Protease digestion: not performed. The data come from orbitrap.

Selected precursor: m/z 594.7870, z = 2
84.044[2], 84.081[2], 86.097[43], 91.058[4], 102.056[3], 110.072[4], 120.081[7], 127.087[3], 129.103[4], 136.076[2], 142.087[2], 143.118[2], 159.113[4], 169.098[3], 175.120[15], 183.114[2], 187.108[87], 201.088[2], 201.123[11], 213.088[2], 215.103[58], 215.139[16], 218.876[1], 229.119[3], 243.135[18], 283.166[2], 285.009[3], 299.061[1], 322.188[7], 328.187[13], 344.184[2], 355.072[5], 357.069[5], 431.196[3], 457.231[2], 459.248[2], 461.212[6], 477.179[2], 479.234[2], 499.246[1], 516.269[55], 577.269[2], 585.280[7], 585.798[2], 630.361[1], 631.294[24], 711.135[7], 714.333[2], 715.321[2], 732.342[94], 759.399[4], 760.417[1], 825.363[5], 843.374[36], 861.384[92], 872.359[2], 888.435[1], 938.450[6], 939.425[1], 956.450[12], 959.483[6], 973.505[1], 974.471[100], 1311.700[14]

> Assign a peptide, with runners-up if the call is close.
DVLETDGHFR (very high, 99%)

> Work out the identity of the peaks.
84.044 imm(E-H2O); 86.097 imm(L/I); 102.056 imm(E); 110.072 imm(H); 120.081 imm(F); 175.120 y1; 187.108 a2; 215.103 b2; 215.139 internal-LE-CO; 243.135 internal-LE; 322.188 y2; 328.187 b3; 344.184 internal-LET; 431.196 y7(2+); 457.231 b4; 459.248 y3; 499.246 y4-NH3; 516.269 y4; 631.294 y5; 714.333 y6-H2O; 715.321 y6-NH3; 732.342 y6; 843.374 y7-H2O; 861.384 y7; 974.471 y8

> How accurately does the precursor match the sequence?
Computed m/z 594.7858, giving +2.0 ppm error.

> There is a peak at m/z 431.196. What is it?
The peak at m/z 431.196 comes from y7(2+), that is, the last 7 residues (ETDGHFR), charge 2+.